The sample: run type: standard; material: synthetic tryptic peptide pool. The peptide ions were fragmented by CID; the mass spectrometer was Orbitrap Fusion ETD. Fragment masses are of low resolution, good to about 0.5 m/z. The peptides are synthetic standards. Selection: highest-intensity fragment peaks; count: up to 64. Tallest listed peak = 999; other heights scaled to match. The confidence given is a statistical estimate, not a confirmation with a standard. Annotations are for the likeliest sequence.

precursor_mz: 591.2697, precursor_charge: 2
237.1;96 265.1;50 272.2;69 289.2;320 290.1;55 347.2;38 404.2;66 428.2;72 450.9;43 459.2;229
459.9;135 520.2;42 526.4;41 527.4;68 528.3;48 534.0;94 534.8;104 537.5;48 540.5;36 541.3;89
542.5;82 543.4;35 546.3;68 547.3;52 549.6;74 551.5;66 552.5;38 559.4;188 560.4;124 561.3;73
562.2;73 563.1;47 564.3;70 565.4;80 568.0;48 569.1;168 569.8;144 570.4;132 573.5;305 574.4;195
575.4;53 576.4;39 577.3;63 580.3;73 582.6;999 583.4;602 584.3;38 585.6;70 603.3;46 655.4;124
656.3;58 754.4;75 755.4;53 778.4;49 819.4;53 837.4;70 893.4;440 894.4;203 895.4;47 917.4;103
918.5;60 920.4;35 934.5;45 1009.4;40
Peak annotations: y2+ +NR (289.2), y3+ +N(deam) (404.2), y4+ +H (541.3), y5+ +N (655.4), y6+ +V (754.4), y7+ +Y (917.4), y7++ (459.2), b2+ +TY (265.1), b3+ +Y (428.2), b4+ +V (527.4), b6+ +NH (778.4), b7+ +N(deam) (893.4), y2-NH3+ (272.2), a2+ (237.1), precursor-H2O++ (582.6), y5+ isotope (656.3), b7+ isotope (894.4), y7+ isotope (918.5)
Best hit: TYYVNHN(deam)NR 98%
Modified residues: deamidation on N7
Elemental formula: C51H72N16O17
Mass error: -1.1 ppm
Intensity explained: 44%
Cleavages seen: 6 of 8